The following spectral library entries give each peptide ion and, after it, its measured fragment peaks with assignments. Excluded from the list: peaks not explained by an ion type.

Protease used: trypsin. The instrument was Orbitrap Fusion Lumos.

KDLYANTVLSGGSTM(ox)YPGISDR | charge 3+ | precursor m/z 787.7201
> 175.119 (int. 100) y1
> 226.119 (int. 19) b2-H2O
> 244.130 (int. 61) b2
> 339.203 (int. 36) b3-H2O
> 357.214 (int. 71) b3
> 591.307 (int. 26) b5
> 705.359 (int. 18) b6
> 789.383 (int. 32) b7-NH3
> 806.397 (int. 44) b7
> 888.443 (int. 24) b8-NH3
> 905.471 (int. 58) b8
> 936.421 (int. 19) y8-H2O
> 954.434 (int. 72) y8
> 1018.540 (int. 27) b9
> 1055.478 (int. 68) y9
> 1142.514 (int. 27) y10
> 1199.541 (int. 28) y11
> 1219.634 (int. 24) b12
> 1256.564 (int. 54) y12
> 1343.589 (int. 67) y13
Certainty: strong
Other possibilities: KDLYANTVLSGGSTMYP(ox)GISDR, very weak